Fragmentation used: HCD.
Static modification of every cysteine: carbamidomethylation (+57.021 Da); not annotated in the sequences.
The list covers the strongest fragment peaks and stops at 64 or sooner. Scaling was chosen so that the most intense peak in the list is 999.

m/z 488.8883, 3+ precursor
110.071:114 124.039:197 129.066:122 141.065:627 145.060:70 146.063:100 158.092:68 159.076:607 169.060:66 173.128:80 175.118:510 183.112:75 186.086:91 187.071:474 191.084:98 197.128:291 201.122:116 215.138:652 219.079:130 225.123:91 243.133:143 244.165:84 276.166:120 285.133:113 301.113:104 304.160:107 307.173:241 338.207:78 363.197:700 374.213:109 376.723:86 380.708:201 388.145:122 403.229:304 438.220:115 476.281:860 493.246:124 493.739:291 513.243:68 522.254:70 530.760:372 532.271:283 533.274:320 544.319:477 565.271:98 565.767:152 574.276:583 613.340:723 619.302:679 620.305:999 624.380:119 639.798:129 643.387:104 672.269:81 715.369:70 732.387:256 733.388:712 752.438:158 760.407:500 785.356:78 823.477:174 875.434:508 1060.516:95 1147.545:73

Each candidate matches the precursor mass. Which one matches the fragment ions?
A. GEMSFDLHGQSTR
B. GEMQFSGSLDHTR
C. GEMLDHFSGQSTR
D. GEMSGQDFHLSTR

Answer: D, GEMSGQDFHLSTR. Ion types: b and y; matched: 9 for A, 6 for B, 7 for C and 16 for D.

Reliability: secure, 99%
Assigned peaks:
Imm-H 110.071
internal SG 145.060
y1-NH3 158.092
a2 159.076
b2-H2O 169.060
internal LS-CO 173.128
y1 175.118
internal LS-H2O 183.112
internal GQ 186.086
b2 187.071
internal MS-CO 191.084
internal LS 201.122
internal MS 219.079
y2 276.166
internal FH 285.133
internal GQD 301.113
y5++ 307.173
y3 363.197
y6++ 380.708
internal SGQD 388.145
y7++ 438.220
y4 476.281
y8-H2O++ 493.246
y8-NH3++ 493.739
internal DFHL 513.243
y9++ 530.760
y10-H2O++ 565.271
y10-NH3++ 565.767
y10++ 574.276
y5 613.340
y11++ 639.798
y6 760.407
y7 875.434
y9 1060.516
y10 1147.545